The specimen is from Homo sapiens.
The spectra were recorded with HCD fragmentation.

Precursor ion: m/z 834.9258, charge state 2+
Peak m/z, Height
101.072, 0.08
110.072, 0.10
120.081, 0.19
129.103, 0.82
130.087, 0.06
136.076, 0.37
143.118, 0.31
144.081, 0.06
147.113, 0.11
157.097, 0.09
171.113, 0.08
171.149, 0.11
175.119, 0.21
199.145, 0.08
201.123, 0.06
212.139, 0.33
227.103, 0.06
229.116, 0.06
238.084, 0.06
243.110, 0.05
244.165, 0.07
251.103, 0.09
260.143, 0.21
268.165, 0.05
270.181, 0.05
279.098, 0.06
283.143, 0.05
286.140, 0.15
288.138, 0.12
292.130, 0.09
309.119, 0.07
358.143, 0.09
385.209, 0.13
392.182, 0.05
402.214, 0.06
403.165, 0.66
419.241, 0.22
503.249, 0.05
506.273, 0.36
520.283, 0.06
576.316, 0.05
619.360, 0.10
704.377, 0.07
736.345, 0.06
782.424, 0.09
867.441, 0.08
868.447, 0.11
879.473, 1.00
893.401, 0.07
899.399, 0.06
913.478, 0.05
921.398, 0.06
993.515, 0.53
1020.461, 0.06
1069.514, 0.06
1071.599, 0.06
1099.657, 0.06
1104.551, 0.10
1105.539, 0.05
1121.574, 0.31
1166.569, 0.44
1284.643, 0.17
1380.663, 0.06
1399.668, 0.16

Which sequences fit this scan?
VGLDYQNPYLSPFR
Chance of being right: 0.99
Could also be: none in contention

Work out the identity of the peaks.
101.07  Q immonium
120.08  F immonium
129.10  a2
136.08  Y immonium
143.12  internal GL-CO
157.10  b2
171.11  internal GL
175.12  y1
201.12  internal LS
243.11  internal QN
251.10  internal DY-CO
270.18  b3
279.10  internal DY
286.14  internal GLD
292.13  internal YQ
385.21  b4
392.18  internal LDY
402.21  y3-NH3
419.24  y3
506.27  y4
619.36  y5
782.42  y6
879.47  y7
993.52  y8
1104.55  y9-NH3
1121.57  y9
1284.64  y10
1399.67  y11

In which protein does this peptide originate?
Electron transfer flavoprotein-ubiquinone oxidoreductase, mitochondrial (ETFDH, Q16134), residues 325 to 338.

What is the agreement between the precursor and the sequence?
The expected m/z is 834.9227, making the error +3.8 ppm.

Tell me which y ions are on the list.
y1, y3, y4, y5, y6, y7, y8, y9, y10 and y11.